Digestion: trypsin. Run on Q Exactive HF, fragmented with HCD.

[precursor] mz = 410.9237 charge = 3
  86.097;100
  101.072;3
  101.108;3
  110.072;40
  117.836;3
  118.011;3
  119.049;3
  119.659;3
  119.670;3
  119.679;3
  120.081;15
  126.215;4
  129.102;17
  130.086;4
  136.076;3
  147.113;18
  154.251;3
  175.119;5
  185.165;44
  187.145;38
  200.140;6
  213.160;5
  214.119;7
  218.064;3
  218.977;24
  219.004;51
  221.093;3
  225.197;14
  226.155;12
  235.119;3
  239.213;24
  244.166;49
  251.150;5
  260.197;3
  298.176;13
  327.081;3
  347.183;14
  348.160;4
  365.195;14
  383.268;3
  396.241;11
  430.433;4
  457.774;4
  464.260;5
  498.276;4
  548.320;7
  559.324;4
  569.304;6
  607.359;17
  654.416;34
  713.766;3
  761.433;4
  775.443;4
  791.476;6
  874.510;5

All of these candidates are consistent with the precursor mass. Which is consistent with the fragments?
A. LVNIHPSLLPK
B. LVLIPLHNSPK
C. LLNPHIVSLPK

A, i.e. LVNIHPSLLPK. b and y ions matched in the spectrum: 8 for A, 3 for B and 3 for C.

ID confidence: 0.99
Fragment ions:
86.097 → immonium L/I
101.108 → immonium K
110.072 → immonium H
129.102 → y1-18
130.086 → y1-17
147.113 → y1
185.165 → a2
213.160 → b2
214.119 → internal-VN
226.155 → y2-18
235.119 → internal-HP
244.166 → y2
251.150 → internal-IH
298.176 → internal-PSL
365.195 → internal-NIH
396.241 → y7^2+
464.260 → internal-VNIH
654.416 → y6
761.433 → b7
791.476 → y7
874.510 → b8